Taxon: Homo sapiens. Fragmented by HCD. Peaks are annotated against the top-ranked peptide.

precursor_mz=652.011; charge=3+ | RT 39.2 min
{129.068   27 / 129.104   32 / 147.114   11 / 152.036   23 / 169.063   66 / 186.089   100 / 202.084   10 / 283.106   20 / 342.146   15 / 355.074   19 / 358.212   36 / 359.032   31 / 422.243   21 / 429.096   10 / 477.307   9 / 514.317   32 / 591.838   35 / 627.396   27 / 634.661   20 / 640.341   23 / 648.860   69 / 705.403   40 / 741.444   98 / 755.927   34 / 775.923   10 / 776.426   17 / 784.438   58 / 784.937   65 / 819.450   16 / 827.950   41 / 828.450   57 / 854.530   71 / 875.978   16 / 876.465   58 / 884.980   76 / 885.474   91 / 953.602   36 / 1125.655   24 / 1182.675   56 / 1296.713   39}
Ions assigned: b2 (186.089), y6 (741.444), y17^2+ isotope (885.474), y17^2+ (884.980), y7 (854.530), y12^2+ (648.860), b2-NH3 (169.063), y15^2+ isotope (784.937), y15^2+ (784.438), y17-NH3^2+ (876.465), y16^2+ isotope (828.450), y11 (1182.675), y16^2+ (827.950), y13^2+ (705.403), y12 (1296.713), y3 (358.212), y8 (953.602), y11^2+ (591.838), y14^2+ (755.927), y1-H2O (129.104), y4 (514.317), y5 (627.396), y10 (1125.655), y12-NH3^2+ (640.341), b3-NH3 (283.106), y15-NH3^2+ isotope (776.426), y17-H2O^2+ (875.978), y16-NH3^2+ (819.450), y1 (147.114), y15-NH3^2+ (775.923), int NS (202.084), y8^2+ (477.307)
Possible peptides:
1) GQNSGTLNGGDVINLRPNK (99%)
Elemental formula: C80H136N28O29 | Theoretical neutral mass: 1953.0028 Da | Explained intensity: 89% | Neutral mass: 1953.011 Da